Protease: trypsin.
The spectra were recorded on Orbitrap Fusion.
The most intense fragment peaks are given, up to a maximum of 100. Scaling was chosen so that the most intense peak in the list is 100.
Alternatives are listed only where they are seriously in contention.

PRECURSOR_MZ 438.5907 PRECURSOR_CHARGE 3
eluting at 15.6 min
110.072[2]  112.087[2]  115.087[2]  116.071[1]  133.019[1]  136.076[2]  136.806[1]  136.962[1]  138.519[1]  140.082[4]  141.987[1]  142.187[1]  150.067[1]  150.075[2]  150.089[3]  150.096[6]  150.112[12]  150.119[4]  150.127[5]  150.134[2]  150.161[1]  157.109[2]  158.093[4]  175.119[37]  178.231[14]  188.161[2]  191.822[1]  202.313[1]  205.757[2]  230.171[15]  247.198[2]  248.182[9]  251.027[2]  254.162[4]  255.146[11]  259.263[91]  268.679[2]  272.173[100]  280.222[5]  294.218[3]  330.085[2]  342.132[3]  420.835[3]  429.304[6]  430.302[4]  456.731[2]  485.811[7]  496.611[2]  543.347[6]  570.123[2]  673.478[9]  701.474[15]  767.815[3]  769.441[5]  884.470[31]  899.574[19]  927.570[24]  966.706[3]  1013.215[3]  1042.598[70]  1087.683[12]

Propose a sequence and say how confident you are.
* [+229.1629]-K[+229.1629]NPEDPR (0.98)

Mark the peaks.
112.087: R-NH3 immonium, 157.109: y1-H2O, 158.093: y1-NH3, 175.119: y1, 230.171: tag ion, 254.162: y2-H2O, 255.146: y2-NH3, 272.173: y2, 294.218: b1++, 342.132: internal-PED, 673.478: a2, 701.474: b2, 899.574: a4, 927.570: b4, 1042.598: b5

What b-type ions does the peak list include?
b1, b2, b4 and b5.

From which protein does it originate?
Lysine--tRNA ligase (lysS, P37477), residues 398 to 404.